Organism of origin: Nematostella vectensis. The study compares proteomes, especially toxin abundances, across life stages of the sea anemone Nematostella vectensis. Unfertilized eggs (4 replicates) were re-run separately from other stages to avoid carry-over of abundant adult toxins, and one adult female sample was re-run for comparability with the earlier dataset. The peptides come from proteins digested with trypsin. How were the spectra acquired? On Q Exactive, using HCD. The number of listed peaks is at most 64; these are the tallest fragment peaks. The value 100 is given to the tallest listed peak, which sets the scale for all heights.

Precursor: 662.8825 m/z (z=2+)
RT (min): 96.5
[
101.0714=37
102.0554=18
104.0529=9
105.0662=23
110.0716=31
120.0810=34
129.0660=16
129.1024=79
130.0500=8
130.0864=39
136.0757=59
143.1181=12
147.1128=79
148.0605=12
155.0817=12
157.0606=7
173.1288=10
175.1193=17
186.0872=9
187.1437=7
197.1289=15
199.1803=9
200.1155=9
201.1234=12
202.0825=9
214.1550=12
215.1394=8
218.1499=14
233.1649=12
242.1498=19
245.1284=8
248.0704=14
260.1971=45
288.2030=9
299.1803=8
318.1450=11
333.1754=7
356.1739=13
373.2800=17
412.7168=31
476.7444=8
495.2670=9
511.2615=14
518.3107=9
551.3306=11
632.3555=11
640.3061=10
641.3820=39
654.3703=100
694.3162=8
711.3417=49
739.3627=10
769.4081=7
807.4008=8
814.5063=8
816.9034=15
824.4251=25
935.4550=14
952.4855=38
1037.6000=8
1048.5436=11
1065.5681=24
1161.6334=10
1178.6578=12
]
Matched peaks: 147.1128 y1 +K | 260.1971 y2 +L | 373.2800 y3 +L | 814.5063 y7 | 200.1155 b1 +[Carbamyl]-R | 299.1803 b2 +V | 511.2615 b4 +PD | 640.3061 b5 +E | 711.3417 b6 +A | 356.1739 b6^2 | 824.4251 b7 +I | 412.7168 b7^2 | 952.4855 b8 +Q | 476.7444 b8^2 | 1065.5681 b9 +L | 1178.6578 b10 +L | 129.1024 y1-H2O | 130.0864 y1-NH3 | 694.3162 b6-NH3 | 807.4008 b7-NH3 | 935.4550 b8-NH3 | 1048.5436 b9-NH3 | 1161.6334 b10-NH3 | 654.3703 parent-NH3^2 | 197.1289 int. VP | 214.1550 int. IQ-CO | 242.1498 int. IQ | 101.0714 Imm-Q | 102.0554 Imm-E
Interpretation: [Carbamyl]-RVPDEAIQLLK [leaning, 65%]
Observed mass: 1323.750 Da